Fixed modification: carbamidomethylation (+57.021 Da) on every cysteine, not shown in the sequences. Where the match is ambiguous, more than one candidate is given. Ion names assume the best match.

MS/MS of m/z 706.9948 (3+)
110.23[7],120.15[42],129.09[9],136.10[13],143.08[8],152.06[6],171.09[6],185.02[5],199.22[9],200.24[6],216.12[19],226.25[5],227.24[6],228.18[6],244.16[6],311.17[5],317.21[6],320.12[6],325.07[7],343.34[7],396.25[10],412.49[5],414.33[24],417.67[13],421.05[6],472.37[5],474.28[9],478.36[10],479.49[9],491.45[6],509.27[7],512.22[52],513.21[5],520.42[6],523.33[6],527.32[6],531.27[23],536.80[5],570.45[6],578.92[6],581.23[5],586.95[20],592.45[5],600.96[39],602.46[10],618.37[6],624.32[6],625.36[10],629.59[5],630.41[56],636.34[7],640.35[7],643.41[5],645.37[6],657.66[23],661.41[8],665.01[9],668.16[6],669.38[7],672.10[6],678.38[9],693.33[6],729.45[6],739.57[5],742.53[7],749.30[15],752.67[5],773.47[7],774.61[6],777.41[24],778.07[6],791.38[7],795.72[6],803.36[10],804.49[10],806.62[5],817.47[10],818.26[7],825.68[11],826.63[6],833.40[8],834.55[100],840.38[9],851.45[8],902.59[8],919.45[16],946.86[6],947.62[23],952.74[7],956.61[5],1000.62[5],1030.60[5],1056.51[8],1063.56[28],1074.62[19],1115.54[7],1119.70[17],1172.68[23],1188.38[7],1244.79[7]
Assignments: 512.22 [y4] | 625.36 [y5 +L] | 840.38 [y7 +TN] | 1000.62 [y8 +C] | 1115.54 [y9 +D] | 1172.68 [y10 +G] | 586.95 [y10 2+] | 643.41 [y11 2+ +I] | 672.10 [y12 2+ +G] | 320.12 [b2 +RY] | 531.27 [b4 +PN] | 630.41 [b5 +V] | 777.41 [b6 +F] | 834.55 [b7 +G] | 947.62 [b8 +I] | 474.28 [b8 2+] | 1119.70 [b10 +GD] | 640.35 [b11 2+ +C] | 216.12 [y2-H3PO4] | 317.21 [y3-H3PO4] | 414.33 [y4-H3PO4] | 527.32 [y5-H3PO4] | 742.53 [y7-H3PO4] | 902.59 [y8-H3PO4] | 1074.62 [y10-H3PO4] | 817.47 [b7-NH3] | 602.46 [a5] | 129.09 [y1-H2O or a1] | 120.15 [Imm-F] | 136.10 [Imm-Y] | 513.21 [y4 iso1]
Candidate sequences:
* RYPNVFGIGDCTNLPTS[Phospho]K - 90%
* RYPNVFGIGDCTNLPT[Phospho]SK - 10%
The doubt is over which residue is modified.
Formula: C89H140N25O31PS; Matched intensity: 51%; Bonds covered: 11 of 17; Measured neutral mass: 2117.963 Da; Order not fixed by the main ion series: R1-Y2, P3-N4, T12-N13, P15-K18

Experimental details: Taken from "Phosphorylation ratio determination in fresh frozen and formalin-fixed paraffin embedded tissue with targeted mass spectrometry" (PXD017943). The sample was sourced from Homo sapiens. Recorded for this sample: material: fresh frozen brain tissue; clinical group: glioblastoma multiforme. The spectra were recorded on Orbitrap Fusion Lumos. The fragment scans are low resolution (about ±0.5 m/z).